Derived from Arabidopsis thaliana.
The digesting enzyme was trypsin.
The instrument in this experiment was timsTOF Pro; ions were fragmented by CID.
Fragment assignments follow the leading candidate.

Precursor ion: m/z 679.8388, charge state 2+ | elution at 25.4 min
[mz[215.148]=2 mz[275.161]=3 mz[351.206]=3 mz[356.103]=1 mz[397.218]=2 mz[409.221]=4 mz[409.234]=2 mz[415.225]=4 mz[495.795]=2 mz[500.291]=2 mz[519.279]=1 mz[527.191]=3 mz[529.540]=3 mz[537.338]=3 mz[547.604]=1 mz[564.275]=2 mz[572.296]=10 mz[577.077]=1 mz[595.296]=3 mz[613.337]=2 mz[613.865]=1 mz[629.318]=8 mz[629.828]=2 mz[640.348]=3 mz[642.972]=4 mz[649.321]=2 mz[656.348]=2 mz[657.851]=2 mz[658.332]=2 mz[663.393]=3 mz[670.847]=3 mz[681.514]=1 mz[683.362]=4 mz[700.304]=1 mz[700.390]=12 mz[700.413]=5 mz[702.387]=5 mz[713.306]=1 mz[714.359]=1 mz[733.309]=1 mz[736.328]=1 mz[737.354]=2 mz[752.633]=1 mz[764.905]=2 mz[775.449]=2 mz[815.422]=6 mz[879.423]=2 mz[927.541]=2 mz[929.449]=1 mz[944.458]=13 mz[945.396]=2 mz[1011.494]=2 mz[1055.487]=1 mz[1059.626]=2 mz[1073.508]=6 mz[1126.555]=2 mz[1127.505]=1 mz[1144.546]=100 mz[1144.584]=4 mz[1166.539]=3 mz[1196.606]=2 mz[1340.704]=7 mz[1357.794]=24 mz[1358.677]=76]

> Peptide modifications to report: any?
No, none.

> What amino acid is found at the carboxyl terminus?
Arginine (R).

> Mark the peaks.
| m/z | ion |
|---|---|
| 409.221 | y3 |
| 572.296 | y4 |
| 700.390 | y5 |
| 815.422 | y6 |
| 944.458 | y7 |
| 1073.508 | y8 |
| 1144.546 | y9 |
| 629.318 | y10^2+ |
| 415.225 | b4 |
| 683.362 | y5-NH3 |
| 1055.487 | y8-H2O |
| 1127.505 | y9-NH3 |
| 397.218 | b4-H2O |
| 1166.539 | b10-H2O |
| 670.847 | precursor-H2O^2+ |
| 1358.677 | precursor |

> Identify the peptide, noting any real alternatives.
TIAEEDKYFSR (very high)

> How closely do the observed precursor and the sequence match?
theoretical_mz=679.8330; error=+8.6 ppm.